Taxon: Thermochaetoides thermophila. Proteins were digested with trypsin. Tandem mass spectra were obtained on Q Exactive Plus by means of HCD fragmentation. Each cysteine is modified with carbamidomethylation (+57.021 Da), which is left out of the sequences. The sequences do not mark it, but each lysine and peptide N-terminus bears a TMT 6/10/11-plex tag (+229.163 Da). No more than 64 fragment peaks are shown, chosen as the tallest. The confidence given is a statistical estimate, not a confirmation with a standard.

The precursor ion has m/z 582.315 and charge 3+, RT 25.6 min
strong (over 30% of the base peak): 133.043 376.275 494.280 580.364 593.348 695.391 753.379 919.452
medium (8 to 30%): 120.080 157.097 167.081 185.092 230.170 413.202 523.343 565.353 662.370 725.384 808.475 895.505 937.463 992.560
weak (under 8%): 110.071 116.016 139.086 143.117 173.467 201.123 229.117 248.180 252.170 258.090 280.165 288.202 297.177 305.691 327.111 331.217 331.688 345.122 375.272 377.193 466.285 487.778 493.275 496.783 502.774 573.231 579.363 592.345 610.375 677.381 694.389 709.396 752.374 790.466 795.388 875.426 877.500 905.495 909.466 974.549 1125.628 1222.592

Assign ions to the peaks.
376.28  y1+ +K
523.34  y2+ +F
580.36  y3+ +G
695.39  y4+ +D
808.48  y5+ +L
895.51  y6+ +S
992.56  y7+ +P
496.78  y7++
331.22  b1+ +T
494.28  b2+ +Y
593.35  b3+ +V
753.38  b4+ +C
937.46  b6+ +PS
1222.59  b9+ +LDG
677.38  y4-H2O+
790.47  y5-H2O+
877.50  y6-H2O+
974.55  y7-H2O+
487.78  y7-H2O++
919.45  b6-H2O+
466.29  a2+
565.35  a3+
725.38  a4+
909.47  a6+
157.10  internal PS-CO
167.08  internal PS-H2O
185.09  internal PS
201.12  internal SL
229.12  internal LD
258.09  internal CP
327.11  internal CPS-H2O
345.12  internal CPS
413.20  internal PSLD
120.08  imm(F)
133.04  imm(C(cam))
230.17  tag ion

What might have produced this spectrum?
TYVCPSLDGFK
Match confidence: 99%

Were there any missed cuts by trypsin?
No.

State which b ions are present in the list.
b1, b2, b3, b4, b6 and b9.

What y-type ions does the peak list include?
y1, y2, y3, y4, y5, y6 and y7.